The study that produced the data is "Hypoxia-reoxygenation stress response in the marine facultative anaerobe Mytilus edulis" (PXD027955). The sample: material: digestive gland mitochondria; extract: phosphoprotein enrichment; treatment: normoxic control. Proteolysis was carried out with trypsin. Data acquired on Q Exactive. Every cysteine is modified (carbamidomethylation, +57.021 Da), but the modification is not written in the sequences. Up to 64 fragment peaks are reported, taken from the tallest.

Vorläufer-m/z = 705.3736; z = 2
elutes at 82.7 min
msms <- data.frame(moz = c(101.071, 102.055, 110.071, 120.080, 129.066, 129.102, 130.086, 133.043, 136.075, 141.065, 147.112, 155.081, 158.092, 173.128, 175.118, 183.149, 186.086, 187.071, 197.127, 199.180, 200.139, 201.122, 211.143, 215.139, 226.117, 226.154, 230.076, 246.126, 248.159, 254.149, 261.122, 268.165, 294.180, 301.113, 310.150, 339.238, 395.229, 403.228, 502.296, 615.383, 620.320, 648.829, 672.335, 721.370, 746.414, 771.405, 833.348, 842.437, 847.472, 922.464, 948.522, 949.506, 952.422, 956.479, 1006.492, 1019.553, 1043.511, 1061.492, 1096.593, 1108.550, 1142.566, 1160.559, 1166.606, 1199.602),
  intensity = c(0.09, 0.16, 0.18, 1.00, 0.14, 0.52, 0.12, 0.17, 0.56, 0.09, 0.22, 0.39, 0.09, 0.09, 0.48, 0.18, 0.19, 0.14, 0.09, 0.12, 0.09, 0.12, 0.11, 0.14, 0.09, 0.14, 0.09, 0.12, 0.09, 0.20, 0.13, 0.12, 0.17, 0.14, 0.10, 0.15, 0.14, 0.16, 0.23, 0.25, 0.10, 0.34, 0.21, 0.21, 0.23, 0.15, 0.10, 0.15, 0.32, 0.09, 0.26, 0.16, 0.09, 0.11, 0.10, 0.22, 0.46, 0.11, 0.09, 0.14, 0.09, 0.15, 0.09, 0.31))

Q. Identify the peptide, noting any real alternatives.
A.
1) LPGVSNAVNYTFK, probability 0.99

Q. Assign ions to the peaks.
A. 120.080 -> imm(F), 129.102 -> y1-H2O, 130.086 -> y1-NH3, 136.075 -> imm(Y), 147.112 -> y1, 183.149 -> a2, 211.143 -> b2, 254.149 -> int PGV, 268.165 -> b3, 294.180 -> y2, 395.229 -> y3, 648.829 -> y12²⁺, 672.335 -> y5, 771.405 -> y6, 842.437 -> y7, 956.479 -> y8, 1043.511 -> y9, 1199.602 -> y11